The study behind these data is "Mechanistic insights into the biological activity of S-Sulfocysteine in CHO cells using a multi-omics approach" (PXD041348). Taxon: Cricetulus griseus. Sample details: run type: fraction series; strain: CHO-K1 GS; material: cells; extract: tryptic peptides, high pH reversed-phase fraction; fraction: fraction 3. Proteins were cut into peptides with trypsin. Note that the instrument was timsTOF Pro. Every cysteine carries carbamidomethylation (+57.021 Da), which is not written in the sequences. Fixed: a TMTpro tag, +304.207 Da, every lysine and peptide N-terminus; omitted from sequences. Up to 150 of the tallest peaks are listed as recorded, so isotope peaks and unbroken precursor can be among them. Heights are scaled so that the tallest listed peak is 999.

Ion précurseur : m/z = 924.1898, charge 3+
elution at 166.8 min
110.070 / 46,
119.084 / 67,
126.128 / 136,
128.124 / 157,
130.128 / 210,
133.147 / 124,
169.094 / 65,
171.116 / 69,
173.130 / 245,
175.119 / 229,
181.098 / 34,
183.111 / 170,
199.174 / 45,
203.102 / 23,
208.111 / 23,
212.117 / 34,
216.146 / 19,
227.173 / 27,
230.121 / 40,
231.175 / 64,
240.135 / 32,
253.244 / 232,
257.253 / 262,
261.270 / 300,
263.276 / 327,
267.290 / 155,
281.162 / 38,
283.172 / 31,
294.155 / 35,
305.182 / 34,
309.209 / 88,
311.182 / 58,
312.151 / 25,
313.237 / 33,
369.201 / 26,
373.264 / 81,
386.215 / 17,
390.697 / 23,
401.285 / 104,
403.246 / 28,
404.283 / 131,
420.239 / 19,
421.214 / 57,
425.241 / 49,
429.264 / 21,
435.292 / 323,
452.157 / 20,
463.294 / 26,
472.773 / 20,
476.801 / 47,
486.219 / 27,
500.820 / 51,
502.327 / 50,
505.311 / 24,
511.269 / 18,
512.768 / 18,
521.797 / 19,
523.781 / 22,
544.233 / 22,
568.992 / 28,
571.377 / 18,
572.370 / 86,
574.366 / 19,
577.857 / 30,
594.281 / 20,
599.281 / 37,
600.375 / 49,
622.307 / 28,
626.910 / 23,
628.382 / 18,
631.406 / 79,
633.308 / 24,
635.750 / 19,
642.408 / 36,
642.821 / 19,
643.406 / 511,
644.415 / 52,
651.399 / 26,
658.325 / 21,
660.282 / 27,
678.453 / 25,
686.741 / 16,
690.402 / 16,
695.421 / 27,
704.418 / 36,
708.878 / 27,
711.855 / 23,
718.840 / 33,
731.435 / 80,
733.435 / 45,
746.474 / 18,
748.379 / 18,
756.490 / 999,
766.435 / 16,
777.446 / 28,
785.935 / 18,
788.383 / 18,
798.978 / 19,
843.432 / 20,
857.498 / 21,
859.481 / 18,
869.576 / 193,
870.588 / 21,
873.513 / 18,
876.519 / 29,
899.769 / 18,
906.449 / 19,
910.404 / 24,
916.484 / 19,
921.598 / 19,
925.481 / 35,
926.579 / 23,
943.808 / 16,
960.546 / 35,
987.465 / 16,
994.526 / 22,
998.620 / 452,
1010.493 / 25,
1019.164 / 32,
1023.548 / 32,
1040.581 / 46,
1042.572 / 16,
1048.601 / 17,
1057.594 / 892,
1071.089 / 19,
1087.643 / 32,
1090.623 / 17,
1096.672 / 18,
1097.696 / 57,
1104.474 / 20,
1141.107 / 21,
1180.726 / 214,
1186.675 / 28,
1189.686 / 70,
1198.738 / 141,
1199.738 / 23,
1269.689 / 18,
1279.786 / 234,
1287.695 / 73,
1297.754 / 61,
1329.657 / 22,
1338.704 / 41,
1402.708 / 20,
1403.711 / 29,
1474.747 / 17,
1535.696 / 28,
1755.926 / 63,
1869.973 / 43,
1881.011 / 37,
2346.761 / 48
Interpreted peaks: 175.119 -> y1 +R, 401.285 -> y3 +LL, 502.327 -> y4 +T, 731.435 -> y6 +TQ, 960.546 -> y8 +TQ, 1057.594 -> y9 +P, 1287.695 -> y11 +TE, 1402.708 -> y12 +D, 404.283 -> b1 +V, 572.370 -> b3 +PA, 643.406 -> b4 +A, 756.490 -> b5 +L, 869.576 -> b6 +L, 998.620 -> b7 +E, 1097.696 -> b8 +V, 1198.738 -> b9 +T, 1040.581 -> y9-NH3, 1269.689 -> y11-H2O, 1755.926 -> y16-NH3, 1180.726 -> b9-H2O, 1279.786 -> b10-H2O, 227.173 -> int. LL, 240.135 -> int. PAA, 126.128 -> reporter ion, 128.124 -> reporter ion, 130.128 -> reporter ion, 133.147 -> reporter ion, 644.415 -> b4 iso1, 1199.738 -> b9 iso1, 1403.711 -> y12 iso1
Peptide call: VPAALLEVTVADTEPTQTQTLLR, 0.99
PTMs: only the fixed ones; Formula: C116[13C]7H209N29[15N]2O40; Calculated mass: 2769.5449 Da; Precursor error: +1.0 ppm; Explained intensity: 50%; Bonds covered: 16 of 22; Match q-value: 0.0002; From protein: Piezo-type mechanosensitive ion channel component 1 isoform X2 (Piezo1, A0A9J7FS38); Position in protein: 545-567; Measured neutral mass: 2769.548 Da; Residues whose order the peaks leave open: P2-A3, V10-A11, T13-E14, T16-Q17, T18-Q19